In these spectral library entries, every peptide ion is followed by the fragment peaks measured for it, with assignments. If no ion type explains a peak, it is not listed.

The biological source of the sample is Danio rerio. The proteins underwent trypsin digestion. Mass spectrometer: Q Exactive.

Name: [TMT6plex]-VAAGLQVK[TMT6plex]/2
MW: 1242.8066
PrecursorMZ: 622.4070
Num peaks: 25
101.072 32 imm. Q
200.103 14 int. AAG
230.170 999 intact tag
299.171 15 int. GLQ
301.244 181 a1
313.188 15 int. AAGL
329.239 184 b1
372.281 29 a2
376.276 363 y1
400.276 192 b2
443.317 14 a3
471.313 116 b3
475.345 139 y2
528.334 156 b4
586.376 14 y3-NH3
603.403 90 y3
613.425 57 a5
641.419 116 b5
716.488 33 y4
741.482 42 a6
769.476 148 b6
773.507 88 y5
844.549 76 y6
868.549 40 b7
915.582 142 y7
Probability correct: 99%

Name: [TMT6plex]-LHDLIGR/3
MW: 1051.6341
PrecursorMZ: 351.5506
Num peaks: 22
110.072 999 imm. H
112.088 33 imm. R-NH3
158.093 115 y1-NH3
175.119 263 y1
199.181 53 int. LI-CO
201.123 96 int. DL-CO
215.114 142 y2-NH3
227.175 14 int. LI
229.119 16 int. DL
230.170 544 intact tag
232.141 161 y2
240.660 84 b2(2+)
298.174 64 b3(2+)
315.259 286 a1
328.198 45 y3-NH3
343.254 448 b1
345.224 188 y3
452.319 14 a2
458.309 116 y4
480.314 55 b2
573.336 66 y5
595.339 114 b3
Probability correct: 99%